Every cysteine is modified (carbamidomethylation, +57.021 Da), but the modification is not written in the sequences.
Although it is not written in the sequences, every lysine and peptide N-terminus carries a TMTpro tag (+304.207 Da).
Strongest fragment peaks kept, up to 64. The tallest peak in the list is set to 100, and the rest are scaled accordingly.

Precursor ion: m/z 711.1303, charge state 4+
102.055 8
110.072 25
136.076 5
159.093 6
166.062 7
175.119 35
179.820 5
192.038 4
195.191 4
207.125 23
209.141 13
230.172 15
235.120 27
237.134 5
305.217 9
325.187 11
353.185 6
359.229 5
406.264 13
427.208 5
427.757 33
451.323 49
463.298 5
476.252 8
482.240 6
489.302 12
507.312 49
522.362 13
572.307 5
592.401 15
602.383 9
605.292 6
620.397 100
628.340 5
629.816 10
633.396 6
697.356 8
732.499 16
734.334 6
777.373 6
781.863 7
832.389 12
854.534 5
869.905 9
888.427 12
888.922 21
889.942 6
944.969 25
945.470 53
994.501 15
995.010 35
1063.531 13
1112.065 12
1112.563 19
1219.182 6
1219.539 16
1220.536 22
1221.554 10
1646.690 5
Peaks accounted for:
  102.06 imm. E
  110.07 imm. H
  159.09 imm. W
  175.12 y1
  207.13 int. PH-CO
  209.14 int. HV-CO
  235.12 int. PH
  237.13 int. HV
  305.22 tag ion
  406.26 b1
  427.76 b5++
  476.25 y4
  489.30 b2-H2O
  507.31 b2
  592.40 a3
  602.38 b3-H2O
  605.29 y5
  620.40 b3
  734.33 y6
  888.43 y15++
  888.92 y15++ isotope
  944.97 y16++
  945.47 y16++ isotope
  994.50 y17++
  995.01 y17++ isotope
  1219.54 y11
  1220.54 y11 isotope
Rank 1: TTIPHVLLTWRPAGMEEEVSDR 99%
Mods: only the fixed ones; Elemental formula: C119[13C]7H202N32[15N]2O38S; Mass error: +3.7 ppm; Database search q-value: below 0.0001; Species: Mus musculus

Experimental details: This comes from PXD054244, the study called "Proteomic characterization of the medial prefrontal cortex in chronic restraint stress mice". Origin (species): Mus musculus. Recorded for this sample: material: medial prefrontal cortex. The peptides result from digestion with trypsin. Measured on Orbitrap Fusion Lumos.